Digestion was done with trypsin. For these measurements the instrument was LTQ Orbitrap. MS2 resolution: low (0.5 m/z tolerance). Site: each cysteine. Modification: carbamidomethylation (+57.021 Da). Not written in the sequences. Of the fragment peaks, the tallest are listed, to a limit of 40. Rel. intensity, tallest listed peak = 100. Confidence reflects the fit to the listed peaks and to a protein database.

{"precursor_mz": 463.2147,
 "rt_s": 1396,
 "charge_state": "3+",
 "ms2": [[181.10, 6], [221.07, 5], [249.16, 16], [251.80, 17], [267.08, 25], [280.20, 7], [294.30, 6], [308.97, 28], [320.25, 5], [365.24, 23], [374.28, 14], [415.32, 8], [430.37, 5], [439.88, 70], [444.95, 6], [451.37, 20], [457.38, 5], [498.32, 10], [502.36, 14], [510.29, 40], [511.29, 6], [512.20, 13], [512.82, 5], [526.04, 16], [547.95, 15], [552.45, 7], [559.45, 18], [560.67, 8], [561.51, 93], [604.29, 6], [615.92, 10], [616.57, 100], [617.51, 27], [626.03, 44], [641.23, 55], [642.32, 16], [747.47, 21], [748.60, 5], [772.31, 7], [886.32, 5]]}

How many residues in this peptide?
Residues: 13.

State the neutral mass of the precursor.
Taking the proton mass 1.00728 off the m/z and then multiplying by 3 gives 1386.622 Da.

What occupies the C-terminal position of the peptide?
The residue is arginine (R).

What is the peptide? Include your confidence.
HEAGDMMGGHAIR(+6) 0.99

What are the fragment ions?
181.10 → y1
294.30 → y2
365.24 → y3
502.36 → y4
251.80 → y4^2
559.45 → y5
280.20 → y5^2
616.57 → y6
308.97 → y6^2
747.47 → y7
374.28 → y7^2
439.88 → y8^2
526.04 → y10^2
561.51 → y11^2
626.03 → y12^2
267.08 → b2
510.29 → b5
641.23 → b6
772.31 → b7
415.32 → b8^2
886.32 → b9
512.20 → b10^2
547.95 → b11^2
604.29 → b12^2
552.45 → y11-H2O^2
249.16 → b2-H2O
320.25 → b3-H2O
457.38 → prec-H2O^3
511.29 → b5 13C
617.51 → y6 13C
642.32 → b6 13C
748.60 → y7 13C

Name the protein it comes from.
Cathepsin B (Ctsb, P10605), residues 269 to 281.